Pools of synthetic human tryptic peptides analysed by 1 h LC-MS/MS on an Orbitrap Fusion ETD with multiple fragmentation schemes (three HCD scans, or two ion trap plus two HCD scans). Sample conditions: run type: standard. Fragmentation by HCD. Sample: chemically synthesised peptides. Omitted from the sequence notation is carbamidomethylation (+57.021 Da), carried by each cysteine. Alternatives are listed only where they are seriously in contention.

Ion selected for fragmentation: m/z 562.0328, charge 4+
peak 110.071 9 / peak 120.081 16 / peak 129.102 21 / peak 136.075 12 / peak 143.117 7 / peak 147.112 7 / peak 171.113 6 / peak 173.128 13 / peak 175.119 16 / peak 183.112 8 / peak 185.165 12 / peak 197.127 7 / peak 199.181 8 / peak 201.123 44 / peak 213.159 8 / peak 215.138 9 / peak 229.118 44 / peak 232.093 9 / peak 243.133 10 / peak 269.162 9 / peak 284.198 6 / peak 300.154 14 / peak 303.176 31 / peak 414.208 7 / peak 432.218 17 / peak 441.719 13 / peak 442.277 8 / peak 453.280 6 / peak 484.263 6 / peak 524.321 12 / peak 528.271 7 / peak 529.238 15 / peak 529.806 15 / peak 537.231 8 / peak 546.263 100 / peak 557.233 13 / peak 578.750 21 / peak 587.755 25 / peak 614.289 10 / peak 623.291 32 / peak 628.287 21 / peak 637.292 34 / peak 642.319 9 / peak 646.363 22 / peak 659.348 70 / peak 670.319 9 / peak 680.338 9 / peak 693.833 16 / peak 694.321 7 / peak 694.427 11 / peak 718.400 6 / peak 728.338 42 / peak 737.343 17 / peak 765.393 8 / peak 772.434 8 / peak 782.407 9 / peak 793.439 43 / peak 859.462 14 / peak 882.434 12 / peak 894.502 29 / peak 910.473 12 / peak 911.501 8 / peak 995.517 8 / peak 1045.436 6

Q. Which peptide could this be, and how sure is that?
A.
1) DLKDDFHSDTVLSILNEQR, 0.99

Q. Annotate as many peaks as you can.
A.
- 110.071: H immonium
- 120.081: F immonium
- 175.119: y1
- 185.165: internal VL-CO
- 201.123: a2
- 213.159: internal VL
- 229.118: b2
- 303.176: y2
- 414.208: y3-H2O
- 432.218: y3
- 529.238: y4-NH3
- 537.231: b9++
- 546.263: y4
- 578.750: b10-H2O++
- 587.755: b10++
- 628.287: b11-H2O++
- 637.292: b11++
- 642.319: y5-NH3
- 659.348: y5
- 693.833: b12++
- 728.338: b13-H2O++
- 737.343: b13++
- 772.434: y6
- 859.462: y7

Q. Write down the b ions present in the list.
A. b2, b9, b10, b11, b12 and b13.

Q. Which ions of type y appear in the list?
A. y1, y2, y3, y4, y5, y6 and y7.